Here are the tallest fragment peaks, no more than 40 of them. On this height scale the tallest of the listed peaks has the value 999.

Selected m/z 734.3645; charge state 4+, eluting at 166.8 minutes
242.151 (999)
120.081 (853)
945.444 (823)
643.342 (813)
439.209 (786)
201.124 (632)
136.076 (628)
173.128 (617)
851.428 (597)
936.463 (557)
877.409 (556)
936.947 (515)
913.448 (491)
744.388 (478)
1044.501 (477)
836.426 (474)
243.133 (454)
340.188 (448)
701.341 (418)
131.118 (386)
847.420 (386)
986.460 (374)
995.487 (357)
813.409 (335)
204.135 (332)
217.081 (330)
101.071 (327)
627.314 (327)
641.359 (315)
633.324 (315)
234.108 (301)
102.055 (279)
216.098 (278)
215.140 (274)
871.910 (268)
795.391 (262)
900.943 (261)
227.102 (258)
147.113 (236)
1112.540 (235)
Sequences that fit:
1. LQLDYVDVVFANRPDPNTPM[Oxidation]EETVR 90%
Modified residues: oxidation on M20
Mass error: +2.0 ppm
Explained intensity: 50%
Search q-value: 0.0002
Organism: Gallus gallus
Neutral mass: 2933.429 Da
Peak annotations:
101.071,immonium Q
102.055,immonium E
120.081,immonium F
136.076,immonium Y
173.128,internal TV-CO
201.124,internal TV
216.098,internal NT
242.151,b2
439.209,y7²⁺
633.324,b5
813.409,y7-CH4SO
847.420,b7
871.910,y15²⁺
877.409,y7
913.448,y16-CH4SO²⁺
945.444,y16²⁺
986.460,y17-NH3²⁺

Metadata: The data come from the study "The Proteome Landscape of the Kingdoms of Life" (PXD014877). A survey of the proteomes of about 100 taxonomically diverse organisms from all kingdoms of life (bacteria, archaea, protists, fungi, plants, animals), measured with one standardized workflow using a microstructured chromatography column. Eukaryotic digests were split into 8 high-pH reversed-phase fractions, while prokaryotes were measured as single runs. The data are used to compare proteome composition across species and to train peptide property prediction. Sample conditions: organism: Gallus gallus; fraction: high-pH fraction 7. The digesting enzyme was trypsin. Instrument: Q Exactive; fragmentation: HCD.